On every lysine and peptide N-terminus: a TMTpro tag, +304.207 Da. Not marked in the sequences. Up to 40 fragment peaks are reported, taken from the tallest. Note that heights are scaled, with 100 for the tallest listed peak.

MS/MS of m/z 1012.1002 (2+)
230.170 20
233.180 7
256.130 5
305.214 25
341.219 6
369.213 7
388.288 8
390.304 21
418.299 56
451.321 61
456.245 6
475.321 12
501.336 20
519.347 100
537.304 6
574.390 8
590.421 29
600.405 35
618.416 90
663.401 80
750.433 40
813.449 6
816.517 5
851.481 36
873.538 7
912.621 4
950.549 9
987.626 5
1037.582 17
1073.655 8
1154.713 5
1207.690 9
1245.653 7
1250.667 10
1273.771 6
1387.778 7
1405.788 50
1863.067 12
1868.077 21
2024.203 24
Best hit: LTVPTGLSVTSPDK (99%)
Modified residues: only the fixed ones | Elemental formula: C78[13C]14H157N17[15N]4O28 | Precursor mass error: +0.0 ppm | Cleavages seen: 11 of 13 | Species: Homo sapiens | Observed mass: 2022.186 Da | Order not fixed by the main ion series: P4-T5, P12-D13
Ion assignments:
230.170 20 ?
233.180 7 ?
256.130 5 int. PTG
305.214 25 tag ion
341.219 6 ?
369.213 7 int. PTGL
388.288 8 ?
390.304 21 a1+
418.299 56 b1+
451.321 61 y1+
456.245 6 int. PTGLS
475.321 12 ?
501.336 20 b2-H2O+
519.347 100 b2+
537.304 6 ?
574.390 8 ?
590.421 29 a3+
600.405 35 b3-H2O+
618.416 90 b3+
663.401 80 y3+
750.433 40 y4+
813.449 6 ?
816.517 5 b5+
851.481 36 y5+
873.538 7 b6+
912.621 4 ?
950.549 9 y6+
987.626 5 ?
1037.582 17 y7+
1073.655 8 b8+
1154.713 5 b9-H2O+
1207.690 9 y9+
1245.653 7 ?
1250.667 10 ?
1273.771 6 b10+
1387.778 7 y11-H2O+
1405.788 50 y11+
1863.067 12 ?
1868.077 21 ?
2024.203 24 ?

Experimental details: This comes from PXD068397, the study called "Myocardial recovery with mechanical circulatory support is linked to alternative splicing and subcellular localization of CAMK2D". Origin (species): Homo sapiens. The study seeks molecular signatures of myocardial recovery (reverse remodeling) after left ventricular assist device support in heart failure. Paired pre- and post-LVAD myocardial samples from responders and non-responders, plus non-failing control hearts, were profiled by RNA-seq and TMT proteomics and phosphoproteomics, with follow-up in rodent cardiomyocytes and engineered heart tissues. Protein digestion was performed with trypsin. The instrument was Q Exactive HF-X. The peak lists were processed by MaxQuant, which moves fragments of known charge to their 1+ m/z.